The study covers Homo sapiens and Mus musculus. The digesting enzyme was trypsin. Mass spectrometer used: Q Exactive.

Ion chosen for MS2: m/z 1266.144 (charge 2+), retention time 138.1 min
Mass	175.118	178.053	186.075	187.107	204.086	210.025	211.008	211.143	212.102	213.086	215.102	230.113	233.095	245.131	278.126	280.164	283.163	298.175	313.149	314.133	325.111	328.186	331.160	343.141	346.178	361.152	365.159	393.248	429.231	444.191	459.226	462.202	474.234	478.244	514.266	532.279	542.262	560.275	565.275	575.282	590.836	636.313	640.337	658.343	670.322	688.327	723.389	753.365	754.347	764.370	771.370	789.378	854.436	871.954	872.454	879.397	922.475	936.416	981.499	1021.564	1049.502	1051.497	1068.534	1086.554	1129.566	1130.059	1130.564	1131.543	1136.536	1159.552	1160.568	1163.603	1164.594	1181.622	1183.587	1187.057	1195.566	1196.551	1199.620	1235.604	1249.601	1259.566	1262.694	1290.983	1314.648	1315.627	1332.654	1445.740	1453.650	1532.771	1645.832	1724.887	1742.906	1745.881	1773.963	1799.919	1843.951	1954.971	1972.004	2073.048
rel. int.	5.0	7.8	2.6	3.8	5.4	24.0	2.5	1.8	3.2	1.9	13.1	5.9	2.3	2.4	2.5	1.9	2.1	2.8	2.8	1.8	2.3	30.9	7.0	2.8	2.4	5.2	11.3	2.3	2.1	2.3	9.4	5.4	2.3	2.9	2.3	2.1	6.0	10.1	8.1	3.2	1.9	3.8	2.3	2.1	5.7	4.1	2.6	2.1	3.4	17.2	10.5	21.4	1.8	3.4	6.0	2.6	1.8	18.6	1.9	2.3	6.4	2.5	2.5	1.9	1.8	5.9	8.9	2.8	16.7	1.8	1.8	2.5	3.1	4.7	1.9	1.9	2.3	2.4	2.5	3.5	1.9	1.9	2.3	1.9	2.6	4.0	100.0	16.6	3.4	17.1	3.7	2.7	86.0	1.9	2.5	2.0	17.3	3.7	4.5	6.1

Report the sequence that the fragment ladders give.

Precursor m/z 1266.144, charge 2+, neutral mass 2530.273 Da.

The y series goes from the C-terminus, and its starting value is water plus a proton (19.018):
y1 175.118: +156.100 = R
y2 278.126: +103.008 = C
y3 365.159: +87.033 = S
y4 478.244: +113.085 = L/I
y5 565.275: +87.031 = S
y6 636.313: +71.038 = A
y7 764.370: +128.057 = Q
y8 879.397: +115.027 = D
y9 936.416: +57.019 = G
y10 1049.502: +113.086 = L/I
y11 1136.536: +87.034 = S
y12 1235.604: +99.068 = V
y13 1332.654: +97.050 = P
y14 1445.740: +113.086 = L/I
y15 1532.771: +87.031 = S
y17 1742.906: +210.135 = a gap that may be L/I + P (this step gives no order)
y18 1843.951: +101.045 = T
y19 1972.004: +128.053 = Q
y20 2073.048: +101.044 = T
Spacing between the final y ion and MH+: 458.23 = a gap that this step does not resolve

b-ion series, N-terminus onward, starting at 1.007 (a proton):
b2 215.102: +214.095 = a gap that may be D + V (this step gives no order)
b3 328.186: +113.084 = L/I
b4 459.226: +131.040 = M
b5 560.275: +101.049 = T
b6 688.327: +128.052 = Q
b7 789.378: +101.051 = T
b? 1086.554: +297.176 = a gap that this step does not resolve
b? 1199.620: +113.066 = L/I

Partial sequence: <gap 214.095>LMTQT<gap 210.135>SLPVSLGDQASLSCR. L is written for L/I.

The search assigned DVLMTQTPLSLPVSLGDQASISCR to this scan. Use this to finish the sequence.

214.095 Da is DV, whose residues add up to 214.095.
210.135 Da is PL, whose residues add up to 210.137.
Total: 2530.277 Da calculated, 2530.273 Da from the precursor.

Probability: 0.99
Explained peaks: 175.118 = y1; 187.107 = a2; 211.143 = int(PL); 212.102 = int(TQ-H2O); 215.102 = b2; 230.113 = int(TQ); 233.095 = int(MT); 245.131 = int(LM); 278.126 = y2; 280.164 = int(PLS-H2O); 298.175 = int(PLS); 313.149 = int(TQT-H2O); 328.186 = b3; 331.160 = int(TQT); 343.141 = int(MTQ-H2O); 346.178 = int(LMT); 361.152 = int(MTQ); 365.159 = y3; 459.226 = b4; 462.202 = int(MTQT); 474.234 = int(LMTQ); 478.244 = y4; 532.279 = a5; 542.262 = b5-H2O; 560.275 = b5; 565.275 = y5; 636.313 = y6; 670.322 = b6-H2O; 688.327 = b6; 764.370 = y7; 771.370 = b7-H2O; 789.378 = b7; 871.954 = y17++; 872.454 = y17++ M+1; 879.397 = y8; 922.475 = y18++; 936.416 = y9; 981.499 = b9-H2O; 1049.502 = y10; 1068.534 = b10-H2O; 1086.554 = b10; 1136.536 = y11; 1181.622 = b11-H2O; 1199.620 = b11; 1235.604 = y12; 1314.648 = y13-H2O; 1315.627 = y13-NH3; 1332.654 = y13; 1445.740 = y14; 1532.771 = y15; 1724.887 = y17-H2O; 1742.906 = y17; 1843.951 = y18; 1954.971 = y19-NH3; 1972.004 = y19; 2073.048 = y20